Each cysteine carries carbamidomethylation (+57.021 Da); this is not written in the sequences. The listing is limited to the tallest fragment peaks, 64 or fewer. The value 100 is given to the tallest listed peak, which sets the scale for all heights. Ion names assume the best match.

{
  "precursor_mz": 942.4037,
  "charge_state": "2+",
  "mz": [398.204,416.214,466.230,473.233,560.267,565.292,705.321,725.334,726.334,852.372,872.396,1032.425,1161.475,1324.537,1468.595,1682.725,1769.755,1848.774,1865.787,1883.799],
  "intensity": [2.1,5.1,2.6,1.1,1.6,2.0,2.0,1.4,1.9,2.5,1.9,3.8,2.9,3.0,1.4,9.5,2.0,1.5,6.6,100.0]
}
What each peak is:
  466.23 y_4
  565.29 y_5 +V
  725.33 y_6 +C
  872.40 y_7 +F
  1032.43 y_8 +C
  1161.48 y_9 +E
  1324.54 y_10 +Y
  1468.60 y_12 +GS
  1682.73 y_13 +K(hib)
  1769.76 y_14 +S
  416.21 b_3 +NSK(hib)
  473.23 b_4 +G
  560.27 b_5 +S
  852.37 b_7 +YE
  398.20 b_3-H2O
  705.32 b_6-H2O
  1883.80 prec
First choice: NSK(hib)GSYECFCVDGFK, 90%
Molecular formula: C81H118N20O28S2 | Mass error: +3.3 ppm | Intensity explained: 94% | Bond coverage: 11 of 14 | Protein match: Low-density lipoprotein receptor-related protein 2 (Lrp2, A2ARV4) | Protein's organism: Mus musculus | Measured neutral mass: 1882.793 Da

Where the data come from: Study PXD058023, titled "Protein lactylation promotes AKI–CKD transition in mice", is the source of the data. Taxon: Mus musculus. Recorded for this sample: material: kidney. Proteolysis was carried out with trypsin. Mass spectrometer used: timsTOF Pro. Processing: isotope clusters collapsed and converted to charge 1; other peaks left as measured.